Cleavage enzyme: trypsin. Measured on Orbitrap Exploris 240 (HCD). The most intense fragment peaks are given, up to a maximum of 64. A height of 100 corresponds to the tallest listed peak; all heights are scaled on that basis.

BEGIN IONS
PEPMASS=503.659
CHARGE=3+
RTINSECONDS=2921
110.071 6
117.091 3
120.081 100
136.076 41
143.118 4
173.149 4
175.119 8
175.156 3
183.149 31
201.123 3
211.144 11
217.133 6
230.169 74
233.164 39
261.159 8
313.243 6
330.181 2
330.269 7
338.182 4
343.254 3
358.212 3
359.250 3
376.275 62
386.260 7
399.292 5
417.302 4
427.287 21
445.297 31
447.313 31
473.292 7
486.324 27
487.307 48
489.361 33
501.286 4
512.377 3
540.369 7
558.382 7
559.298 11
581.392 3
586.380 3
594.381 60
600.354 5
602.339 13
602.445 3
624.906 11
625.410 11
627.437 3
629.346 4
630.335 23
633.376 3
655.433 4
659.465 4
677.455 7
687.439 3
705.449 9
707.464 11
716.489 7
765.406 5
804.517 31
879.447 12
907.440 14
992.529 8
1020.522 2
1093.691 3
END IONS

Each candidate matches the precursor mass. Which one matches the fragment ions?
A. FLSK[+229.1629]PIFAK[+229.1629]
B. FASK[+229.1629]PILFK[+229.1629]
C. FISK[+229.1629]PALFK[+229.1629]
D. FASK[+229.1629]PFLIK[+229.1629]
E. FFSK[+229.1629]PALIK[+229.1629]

FLSK[+229.1629]PIFAK[+229.1629], candidate A. The b and y ions that match come to 9 for A, 1 for B, 7 for C, 3 for D and 3 for E.

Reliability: very strong, 99%
Matched peaks:
120.081	F immonium
230.169	intact tag
233.164	a2+
261.159	b2+
330.181	b3-H2O+
358.212	int(PIF)
359.250	y1-NH3+
376.275	y1+
447.313	y2+
540.369	int(LSK[+229.1629]-H2O)
558.382	int(LSK[+229.1629])
581.392	y6++
594.381	y3+
624.906	y7++
625.410	y7++ 13C
655.433	int(LSK[+229.1629]P)
677.455	a4+
687.439	b4-H2O+
705.449	b4+
707.464	y4+
804.517	y5+